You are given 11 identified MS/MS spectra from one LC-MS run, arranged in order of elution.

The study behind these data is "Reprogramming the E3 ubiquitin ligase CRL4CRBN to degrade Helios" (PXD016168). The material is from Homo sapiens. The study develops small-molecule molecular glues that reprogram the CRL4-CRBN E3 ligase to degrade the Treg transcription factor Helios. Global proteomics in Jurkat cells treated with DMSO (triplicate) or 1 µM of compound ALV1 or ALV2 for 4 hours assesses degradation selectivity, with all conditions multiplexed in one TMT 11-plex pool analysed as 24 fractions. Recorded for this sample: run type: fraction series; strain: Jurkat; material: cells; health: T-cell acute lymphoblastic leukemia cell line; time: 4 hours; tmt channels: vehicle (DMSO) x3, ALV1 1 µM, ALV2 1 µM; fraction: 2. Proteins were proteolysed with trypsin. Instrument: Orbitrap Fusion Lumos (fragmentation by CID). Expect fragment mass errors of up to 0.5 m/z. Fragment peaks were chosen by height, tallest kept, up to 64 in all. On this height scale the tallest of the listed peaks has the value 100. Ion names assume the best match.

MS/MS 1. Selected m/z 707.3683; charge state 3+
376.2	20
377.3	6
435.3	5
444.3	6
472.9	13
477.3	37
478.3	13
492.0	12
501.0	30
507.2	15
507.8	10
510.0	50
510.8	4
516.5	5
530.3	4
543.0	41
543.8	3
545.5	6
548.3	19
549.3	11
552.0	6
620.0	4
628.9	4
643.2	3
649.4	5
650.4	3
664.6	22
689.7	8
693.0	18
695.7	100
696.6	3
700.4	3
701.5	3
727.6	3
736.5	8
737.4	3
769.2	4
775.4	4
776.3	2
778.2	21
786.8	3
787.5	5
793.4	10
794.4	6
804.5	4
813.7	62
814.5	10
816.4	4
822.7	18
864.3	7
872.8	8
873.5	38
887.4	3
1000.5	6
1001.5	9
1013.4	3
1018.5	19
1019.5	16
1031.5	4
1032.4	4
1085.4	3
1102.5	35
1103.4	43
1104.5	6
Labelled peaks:
- y1, 376.2
- y1 iso1, 377.3
- b7++, 472.9
- y2, 477.3
- y2 iso1, 478.3
- y9-H2O++, 501.0
- y9++, 510.0
- y3-H2O, 530.3
- b9-H2O++, 543.0
- y10++, 545.5
- y3, 548.3
- y4, 649.4
- y4 iso1, 650.4
- b12++, 664.6
- b13++, 693.0
- y6-H2O, 775.4
- y6-H2O iso1, 776.3
- b15++, 786.8
- y6, 793.4
- y6 iso1, 794.4
- b5, 816.4
- b16++, 822.7
- b6, 887.4
- y9-NH3, 1001.5
- y9, 1018.5
- b8, 1031.5
- b9-NH3, 1085.4
- b9, 1102.5
First choice: [TMT6plex]-AEEEQAGSAPGAGSTATK[TMT6plex]
P(correct): 99%
Modified residues: a TMT 6/10/11-plex tag on the N-terminus and a TMT 6/10/11-plex tag on K18
Matched intensity: 47%
Bond coverage: 11 of 17
Protein match: Rho GTPase-activating protein 45 (ARHGAP45, Q92619)
Protein positions: 426-443
Residues whose order the peaks leave open: A1-Q5, P10-A12

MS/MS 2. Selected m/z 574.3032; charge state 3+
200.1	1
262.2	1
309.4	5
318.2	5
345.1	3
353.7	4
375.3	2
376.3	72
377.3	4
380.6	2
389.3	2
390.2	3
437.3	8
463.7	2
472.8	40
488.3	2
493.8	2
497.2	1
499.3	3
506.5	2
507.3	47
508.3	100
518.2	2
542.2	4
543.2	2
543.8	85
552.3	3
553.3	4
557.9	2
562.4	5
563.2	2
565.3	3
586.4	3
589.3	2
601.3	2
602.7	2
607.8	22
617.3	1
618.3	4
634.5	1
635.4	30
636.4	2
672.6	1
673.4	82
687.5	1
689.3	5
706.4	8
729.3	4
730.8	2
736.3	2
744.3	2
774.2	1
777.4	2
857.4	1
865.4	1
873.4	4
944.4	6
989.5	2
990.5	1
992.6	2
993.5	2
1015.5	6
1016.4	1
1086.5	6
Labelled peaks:
- y3++, 318.2
- y4++, 353.7
- y1, 376.3
- y1 iso1, 377.3
- b5++, 437.3
- b6++, 472.8
- b7-H2O++, 499.3
- y2, 507.3
- b7++, 508.3
- b8++, 543.8
- b9++, 607.8
- y3, 635.4
- y3 iso1, 636.4
- b10++, 673.4
- y4-NH3, 689.3
- y4, 706.4
- y5, 777.4
- b5, 873.4
- b6, 944.4
- b7, 1015.5
- b7 iso1, 1016.4
- b8, 1086.5
First choice: [TMT6plex]-QQEEEAAAQMK[TMT6plex]
P(correct): 99%
Modified residues: a TMT 6/10/11-plex tag on the N-terminus and a TMT 6/10/11-plex tag on K11
Matched intensity: 85%
Bond coverage: 6 of 10
Protein match: Regulator of nonsense transcripts 2 (UPF2, Q9HAU5)
Protein positions: 112-122
Residues whose order the peaks leave open: Q1-E5

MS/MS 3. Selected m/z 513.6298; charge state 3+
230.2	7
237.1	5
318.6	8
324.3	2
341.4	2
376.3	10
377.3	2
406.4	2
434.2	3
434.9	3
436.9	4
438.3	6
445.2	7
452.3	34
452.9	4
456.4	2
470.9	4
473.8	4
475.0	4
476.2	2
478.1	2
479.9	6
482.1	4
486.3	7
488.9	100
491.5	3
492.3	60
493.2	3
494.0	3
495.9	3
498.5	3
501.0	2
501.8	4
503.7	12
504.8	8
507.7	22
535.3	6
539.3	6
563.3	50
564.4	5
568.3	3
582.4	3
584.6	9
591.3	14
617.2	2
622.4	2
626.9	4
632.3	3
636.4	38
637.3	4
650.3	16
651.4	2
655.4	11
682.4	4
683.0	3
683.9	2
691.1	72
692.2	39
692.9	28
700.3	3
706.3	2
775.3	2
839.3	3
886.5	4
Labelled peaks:
- y1, 376.3
- y1 iso1, 377.3
- b2, 434.2
- y5++, 445.2
- b6++, 452.3
- y6++, 488.9
- p-H2O+++, 507.7
- a3, 535.3
- y2, 539.3
- b3, 563.3
- b3 iso1, 564.4
- b8++, 582.4
- y8++, 626.9
- b4-H2O, 632.3
- y3, 636.4
- y3 iso1, 637.3
- b4, 650.3
- b4 iso1, 651.4
First choice: [TMT6plex]-GFESPRPYK[TMT6plex]
P(correct): 99%
Modified residues: a TMT 6/10/11-plex tag on the N-terminus and a TMT 6/10/11-plex tag on K9
Matched intensity: 45%
Bond coverage: 7 of 8
Protein match: Transcription initiation factor TFIID subunit 2 (TAF2, Q6P1X5)
Protein positions: 19-27
Residues whose order the peaks leave open: P5-R6

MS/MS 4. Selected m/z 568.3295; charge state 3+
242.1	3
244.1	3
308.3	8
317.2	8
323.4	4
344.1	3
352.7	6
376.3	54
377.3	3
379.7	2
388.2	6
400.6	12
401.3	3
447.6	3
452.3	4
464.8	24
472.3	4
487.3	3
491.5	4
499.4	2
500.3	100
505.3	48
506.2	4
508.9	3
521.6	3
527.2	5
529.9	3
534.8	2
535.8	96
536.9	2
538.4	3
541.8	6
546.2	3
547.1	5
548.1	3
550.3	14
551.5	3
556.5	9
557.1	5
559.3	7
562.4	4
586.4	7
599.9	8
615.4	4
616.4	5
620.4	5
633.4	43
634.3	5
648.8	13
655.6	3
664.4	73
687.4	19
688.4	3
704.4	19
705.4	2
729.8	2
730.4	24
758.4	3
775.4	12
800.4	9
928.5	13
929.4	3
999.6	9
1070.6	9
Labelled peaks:
- y3++, 317.2
- y4++, 352.7
- y1, 376.3
- y1 iso1, 377.3
- b5++, 400.6
- y6++, 452.3
- b6++, 464.8
- b2, 472.3
- y2-H2O, 487.3
- b7++, 500.3
- y2, 505.3
- y2 iso1, 506.2
- y7++, 508.9
- b8++, 535.8
- b3, 559.3
- b9++, 599.9
- y3-H2O, 615.4
- y3, 633.4
- y3 iso1, 634.3
- b10++, 664.4
- b4, 687.4
- b4 iso1, 688.4
- y4, 704.4
- y4 iso1, 705.4
- y5-NH3, 758.4
- y5, 775.4
- b5, 800.4
- b6, 928.5
- b6 iso1, 929.4
- b7, 999.6
- b8, 1070.6
First choice: [TMT6plex]-ELSQLQAAQEK[TMT6plex]
P(correct): 99%
Modified residues: a TMT 6/10/11-plex tag on the N-terminus and a TMT 6/10/11-plex tag on K11
Matched intensity: 78%
Bond coverage: 9 of 10
Protein match: Centromere protein F (CENPF, P49454)
Protein positions: 2815-2825
Residues whose order the peaks leave open: E1-L2

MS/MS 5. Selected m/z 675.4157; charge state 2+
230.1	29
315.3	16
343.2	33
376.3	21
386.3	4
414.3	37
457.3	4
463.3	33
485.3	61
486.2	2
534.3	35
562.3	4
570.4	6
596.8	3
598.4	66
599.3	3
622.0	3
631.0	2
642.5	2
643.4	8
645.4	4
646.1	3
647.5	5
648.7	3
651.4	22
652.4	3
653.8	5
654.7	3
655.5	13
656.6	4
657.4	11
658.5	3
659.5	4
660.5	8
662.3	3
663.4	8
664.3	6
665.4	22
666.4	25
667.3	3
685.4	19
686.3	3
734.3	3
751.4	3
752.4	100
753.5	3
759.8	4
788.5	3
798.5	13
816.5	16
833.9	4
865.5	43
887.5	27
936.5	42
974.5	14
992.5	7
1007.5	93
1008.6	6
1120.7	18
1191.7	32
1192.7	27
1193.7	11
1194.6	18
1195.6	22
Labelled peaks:
- a1, 315.3
- b1, 343.2
- y1, 376.3
- a2, 386.3
- b2, 414.3
- a3, 457.3
- y2, 463.3
- b3, 485.3
- b3 iso1, 486.2
- y3, 534.3
- a4, 570.4
- b4, 598.4
- b4 iso1, 599.3
- y4-H2O, 647.5
- a5, 657.4
- y4, 665.4
- p-H2O++, 666.4
- b5, 685.4
- b5 iso1, 686.3
- y5-H2O, 734.3
- y5, 752.4
- y5 iso1, 753.5
- a6, 788.5
- b6-H2O, 798.5
- b6, 816.5
- y6, 865.5
- b7, 887.5
- y7, 936.5
- b8, 974.5
- y8, 1007.5
- y8 iso1, 1008.6
First choice: [TMT6plex]-IAAISMASK[TMT6plex]
P(correct): 99%
Modified residues: a TMT 6/10/11-plex tag on the N-terminus and a TMT 6/10/11-plex tag on K9
Matched intensity: 72%
Bond coverage: 8 of 8
Protein match: Transcriptional repressor NF-X1 (NFX1, Q12986)
Protein positions: 911-919
Residues whose order the peaks leave open: none

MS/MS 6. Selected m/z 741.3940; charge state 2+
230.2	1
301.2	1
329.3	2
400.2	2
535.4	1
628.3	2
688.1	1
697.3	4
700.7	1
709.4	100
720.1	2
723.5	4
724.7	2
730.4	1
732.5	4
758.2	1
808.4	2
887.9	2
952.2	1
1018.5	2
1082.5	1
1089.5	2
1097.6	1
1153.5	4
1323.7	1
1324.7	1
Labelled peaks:
- a1, 301.2
- b2, 400.2
- p-H2O++, 732.5
- b5, 808.4
- b7, 1018.5
- b8, 1089.5
- y10, 1153.5
First choice: [TMT6plex]-VAYMNPIAM[Oxidation]AR
P(correct): 90%
Modified residues: a TMT 6/10/11-plex tag on the N-terminus and oxidation on M9
Matched intensity: 10%
Bond coverage: 5 of 10
Residues whose order the peaks leave open: Y3-N5, P6-I7, M9-R11

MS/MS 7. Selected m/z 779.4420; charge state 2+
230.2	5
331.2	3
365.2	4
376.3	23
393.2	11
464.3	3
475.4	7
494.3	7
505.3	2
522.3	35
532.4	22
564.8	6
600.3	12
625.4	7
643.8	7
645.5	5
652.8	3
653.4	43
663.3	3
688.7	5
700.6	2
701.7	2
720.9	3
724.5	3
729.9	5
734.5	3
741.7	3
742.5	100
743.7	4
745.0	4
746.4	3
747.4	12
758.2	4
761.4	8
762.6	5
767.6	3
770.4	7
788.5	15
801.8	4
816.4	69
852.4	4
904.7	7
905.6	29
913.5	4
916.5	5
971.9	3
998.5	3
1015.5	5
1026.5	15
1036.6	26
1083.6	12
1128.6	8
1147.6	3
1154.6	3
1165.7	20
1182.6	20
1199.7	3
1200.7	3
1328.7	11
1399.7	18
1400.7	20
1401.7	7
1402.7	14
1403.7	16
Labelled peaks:
- a1, 365.2
- y1, 376.3
- b1, 393.2
- y2, 475.4
- a2, 494.3
- b2-NH3, 505.3
- b2, 522.3
- y3, 532.4
- a3, 625.4
- y4, 645.5
- b3, 653.4
- y5-H2O, 724.5
- y5, 742.5
- y5 iso1, 743.7
- p-H2O++, 770.4
- a4, 788.5
- b4, 816.4
- y6, 905.6
- b5, 913.5
- a6, 998.5
- b6, 1026.5
- y7, 1036.6
- b7, 1083.6
- y8-H2O, 1147.6
- a8, 1154.6
- y8, 1165.7
- b8, 1182.6
First choice: [TMT6plex]-YEMYPLGVK[TMT6plex]
P(correct): 99%
Modified residues: a TMT 6/10/11-plex tag on the N-terminus and a TMT 6/10/11-plex tag on K9
Matched intensity: 68%
Bond coverage: 8 of 8
Protein match: D-beta-hydroxybutyrate dehydrogenase, mitochondrial (BDH1, Q02338)
Protein positions: 224-232
Residues whose order the peaks leave open: none

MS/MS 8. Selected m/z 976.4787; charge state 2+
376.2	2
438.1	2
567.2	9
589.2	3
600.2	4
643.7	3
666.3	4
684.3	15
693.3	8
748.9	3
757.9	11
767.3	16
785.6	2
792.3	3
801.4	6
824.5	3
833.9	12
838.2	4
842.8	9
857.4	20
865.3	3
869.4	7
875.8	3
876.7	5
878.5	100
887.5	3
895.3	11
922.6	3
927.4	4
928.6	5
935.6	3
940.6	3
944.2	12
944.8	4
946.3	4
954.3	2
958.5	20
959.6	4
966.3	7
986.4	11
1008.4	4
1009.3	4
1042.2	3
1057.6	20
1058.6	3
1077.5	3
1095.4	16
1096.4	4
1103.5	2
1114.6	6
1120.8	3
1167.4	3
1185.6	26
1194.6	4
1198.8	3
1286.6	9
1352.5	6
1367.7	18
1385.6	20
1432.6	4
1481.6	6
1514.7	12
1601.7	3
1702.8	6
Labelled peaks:
- y4, 438.1
- y5, 567.2
- b4, 600.2
- y6, 666.3
- y7, 767.3
- y8, 838.2
- b7, 857.4
- y9, 895.3
- a8, 958.5
- y10, 966.3
- b8, 986.4
- b9, 1057.6
- b9 iso1, 1058.6
- y11, 1095.4
- y11 iso1, 1096.4
- b10, 1114.6
- b11, 1185.6
- y12, 1194.6
- b12, 1286.6
- y14, 1352.5
- b13-H2O, 1367.7
- b13, 1385.6
- y15, 1481.6
- b14, 1514.7
- b15, 1601.7
- b16, 1702.8
First choice: [TMT6plex]-AAVEGTVEAGATVESTAC[Carbamidomethyl]
P(correct): 99%
Modified residues: a TMT 6/10/11-plex tag on the N-terminus and carbamidomethylation on C18
Matched intensity: 49%
Bond coverage: 13 of 17
Protein match: Nuclear autoantigenic sperm protein (NASP, P49321)
Protein positions: 771-788
Residues whose order the peaks leave open: A1-V3, G5-T6, A17-C18

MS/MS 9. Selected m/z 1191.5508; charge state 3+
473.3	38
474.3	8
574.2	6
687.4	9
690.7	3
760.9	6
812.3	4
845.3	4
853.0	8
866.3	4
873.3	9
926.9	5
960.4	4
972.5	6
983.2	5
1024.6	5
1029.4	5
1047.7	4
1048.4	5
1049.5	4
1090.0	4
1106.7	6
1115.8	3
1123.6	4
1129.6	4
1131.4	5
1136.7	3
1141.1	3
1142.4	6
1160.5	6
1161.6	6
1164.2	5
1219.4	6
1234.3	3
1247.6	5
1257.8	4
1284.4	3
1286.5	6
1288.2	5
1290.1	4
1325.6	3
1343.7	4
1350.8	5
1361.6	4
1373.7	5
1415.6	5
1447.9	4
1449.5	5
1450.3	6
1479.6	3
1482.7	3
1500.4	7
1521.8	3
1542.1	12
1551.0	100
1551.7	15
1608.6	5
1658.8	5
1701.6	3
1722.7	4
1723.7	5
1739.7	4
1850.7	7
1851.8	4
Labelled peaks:
- y2, 473.3
- y2 iso1, 474.3
- b3, 574.2
- b4 or y11++, 687.4
- y12++, 760.9
- y14-H2O++, 853.0
- b5, 873.3
- b6, 960.4
- y6, 972.5
- b7-H2O, 1029.4
- y18++, 1106.7
- b8, 1160.5
- b9, 1247.6
- b10-H2O, 1343.7
- b10, 1361.6
- y11, 1373.7
- b24++, 1449.5
- b26-NH3++ or b26-H2O++, 1542.1
- b26++, 1551.0
- b12, 1608.6
- y14, 1722.7
- y14 iso1, 1723.7
- b14, 1850.7
First choice: [TMT6plex]-NDDLWSSLSNSC[Carbamidomethyl]LESDFTSGGVC[Carbamidomethyl]HSDPK[TMT6plex]
P(correct): 99%
Modified residues: a TMT 6/10/11-plex tag on the N-terminus, carbamidomethylation on C12, carbamidomethylation on C23 and a TMT 6/10/11-plex tag on K28
Matched intensity: 58%
Bond coverage: 13 of 27
Protein match: Endoplasmic reticulum aminopeptidase 2 (ERAP2, Q6P179)
Protein positions: 492-519
Residues whose order the peaks leave open: N1-D3, L4-W5, S7-L8, S11-C12, L13-E14, S15-D16, T18-V22, C23-H24, S25-D26, P27-K28

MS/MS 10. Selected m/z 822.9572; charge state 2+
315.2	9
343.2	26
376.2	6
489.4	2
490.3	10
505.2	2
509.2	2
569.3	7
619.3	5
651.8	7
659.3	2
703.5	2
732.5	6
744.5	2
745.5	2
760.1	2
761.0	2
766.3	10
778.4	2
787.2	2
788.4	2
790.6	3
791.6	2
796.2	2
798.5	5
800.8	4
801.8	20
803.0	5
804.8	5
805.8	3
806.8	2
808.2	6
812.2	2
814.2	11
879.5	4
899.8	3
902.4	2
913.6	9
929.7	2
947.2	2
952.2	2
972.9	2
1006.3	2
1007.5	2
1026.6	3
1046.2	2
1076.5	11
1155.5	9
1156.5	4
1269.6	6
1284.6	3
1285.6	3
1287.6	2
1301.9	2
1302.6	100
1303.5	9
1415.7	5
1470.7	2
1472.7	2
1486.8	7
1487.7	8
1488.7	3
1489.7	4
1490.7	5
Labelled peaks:
- a1, 315.2
- b1, 343.2
- y1, 376.2
- y2, 490.3
- b3, 569.3
- y3, 619.3
- y8++, 651.8
- b4, 732.5
- y4, 766.3
- p-H2O++, 814.2
- b5, 879.5
- y5, 913.6
- b6, 1026.6
- y6, 1076.5
- b7, 1155.5
- b7 iso1, 1156.5
- b8, 1269.6
- y8-H2O, 1284.6
- y8-NH3, 1285.6
- y8, 1302.6
- y8 iso1, 1303.5
First choice: [TMT6plex]-LPEYFFENK[TMT6plex]
P(correct): 99%
Modified residues: a TMT 6/10/11-plex tag on the N-terminus and a TMT 6/10/11-plex tag on K9
Matched intensity: 64%
Bond coverage: 7 of 8
Protein match: Fanconi anemia group D2 protein (FANCD2, Q9BXW9)
Protein positions: 157-165
Residues whose order the peaks leave open: P2-E3

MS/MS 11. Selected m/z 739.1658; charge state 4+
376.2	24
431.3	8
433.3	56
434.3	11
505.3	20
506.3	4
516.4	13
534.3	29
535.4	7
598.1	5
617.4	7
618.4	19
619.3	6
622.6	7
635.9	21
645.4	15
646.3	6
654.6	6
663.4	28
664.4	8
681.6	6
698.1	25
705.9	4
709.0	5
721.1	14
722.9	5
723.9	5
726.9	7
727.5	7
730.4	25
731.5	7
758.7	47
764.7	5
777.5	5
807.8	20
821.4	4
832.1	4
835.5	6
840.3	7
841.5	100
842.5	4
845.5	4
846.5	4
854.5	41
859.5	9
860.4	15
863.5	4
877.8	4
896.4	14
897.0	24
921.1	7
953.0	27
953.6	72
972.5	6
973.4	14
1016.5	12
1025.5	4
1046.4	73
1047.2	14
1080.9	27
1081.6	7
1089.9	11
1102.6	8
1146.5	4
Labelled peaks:
- y1, 376.2
- a2, 431.3
- y2, 433.3
- y2 iso1, 434.3
- y3-H2O, 516.4
- y3, 534.3
- y3 iso1, 535.4
- y4-H2O, 645.4
- y4-H2O iso1, 646.3
- y4, 663.4
- y4 iso1, 664.4
- y6-H2O, 845.5
- y6, 863.5
- b17++, 953.0
- b18++, 1046.4
- b19++, 1089.9
First choice: [TMT6plex]-TQPVVLGTASADHTALLWSIETGK[TMT6plex]
P(correct): 99%
Modified residues: a TMT 6/10/11-plex tag on the N-terminus and a TMT 6/10/11-plex tag on K24
Matched intensity: 32%
Bond coverage: 7 of 23
Protein match: WD repeat-containing protein 37 (WDR37, Q9Y2I8)
Protein positions: 167-190
Residues whose order the peaks leave open: T1-L17